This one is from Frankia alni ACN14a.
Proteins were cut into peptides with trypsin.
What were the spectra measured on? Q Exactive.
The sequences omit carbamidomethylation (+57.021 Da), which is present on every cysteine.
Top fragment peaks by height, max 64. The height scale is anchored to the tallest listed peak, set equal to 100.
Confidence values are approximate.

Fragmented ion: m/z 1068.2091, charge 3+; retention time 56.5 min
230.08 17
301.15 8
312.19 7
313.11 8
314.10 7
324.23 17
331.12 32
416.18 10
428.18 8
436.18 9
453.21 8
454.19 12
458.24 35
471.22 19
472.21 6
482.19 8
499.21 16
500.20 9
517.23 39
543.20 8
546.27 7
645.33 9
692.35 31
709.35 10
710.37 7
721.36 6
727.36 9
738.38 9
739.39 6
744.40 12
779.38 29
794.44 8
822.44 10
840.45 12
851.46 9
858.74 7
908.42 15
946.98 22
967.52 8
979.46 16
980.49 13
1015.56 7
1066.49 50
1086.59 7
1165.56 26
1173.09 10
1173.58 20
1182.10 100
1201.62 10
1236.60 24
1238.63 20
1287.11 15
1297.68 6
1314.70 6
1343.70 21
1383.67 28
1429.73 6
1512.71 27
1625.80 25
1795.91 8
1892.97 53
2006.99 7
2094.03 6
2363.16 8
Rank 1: SVNDTPIIPTASNPGLLEFAVSAESPHPADR (prob. 0.99)
Modified residues: none
Matched intensity: 79%
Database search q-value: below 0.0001
Protein match: Oxidoreductase (FRAAL5341, Q0REX8)
Protein's organism: Frankia alni
Observed mass: 3201.605 Da
Annotation:
int ND 230.08
b3 301.15
int TPI 312.19
int NDT-H2O 313.11
int PII 324.23
int NDT 331.12
b4 416.18
int NDTP 428.18
y4 458.24
int PTASN 471.22
b5-H2O 499.21
b5-NH3 500.20
b5 517.23
y6 692.35
b7-H2O 709.35
b7 727.36
y7 779.38
b8-H2O 822.44
b8 840.45
y8 908.42
y18++ 946.98
y9 979.46
y10 1066.49
y11 1165.56
y23-H2O++ 1173.09
y23-NH3++ 1173.58
y23++ 1182.10
y12 1236.60
y24++ 1238.63
y26++ 1343.70
y13 1383.67
y14 1512.71
y15 1625.80
y17 1795.91
y18 1892.97
y19 2006.99
y20 2094.03
y23 2363.16